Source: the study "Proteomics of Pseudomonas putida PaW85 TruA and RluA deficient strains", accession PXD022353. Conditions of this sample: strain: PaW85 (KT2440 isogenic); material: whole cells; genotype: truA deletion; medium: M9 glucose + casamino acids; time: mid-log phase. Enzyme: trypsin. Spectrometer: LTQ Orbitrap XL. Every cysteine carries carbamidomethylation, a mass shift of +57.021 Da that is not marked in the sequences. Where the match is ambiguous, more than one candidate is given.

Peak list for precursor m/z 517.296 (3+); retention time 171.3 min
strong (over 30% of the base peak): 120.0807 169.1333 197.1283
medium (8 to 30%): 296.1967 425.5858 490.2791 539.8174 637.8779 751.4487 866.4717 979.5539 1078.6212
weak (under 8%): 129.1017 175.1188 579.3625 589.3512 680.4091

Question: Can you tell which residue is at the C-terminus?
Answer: Arginine (R)

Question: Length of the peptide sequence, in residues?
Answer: A total of 14 residues.

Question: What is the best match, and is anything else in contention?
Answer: AGFPVVLDATYLKR
Assignment confidence: highly likely
Alternatives: AGFPVVIDATYLKR (less likely)
The I/L forms fit the peaks equally well.

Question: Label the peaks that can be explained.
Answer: 120.0807 immonium F, 169.1333 int. PV-CO, 175.1188 y1, 197.1283 int. PV, 296.1967 int. PVV, 425.5858 y11+++, 490.2791 y8++, 539.8174 y9++, 579.3625 y4, 589.3512 y10++, 637.8779 y11++, 680.4091 y5, 751.4487 y6, 866.4717 y7, 979.5539 y8, 1078.6212 y9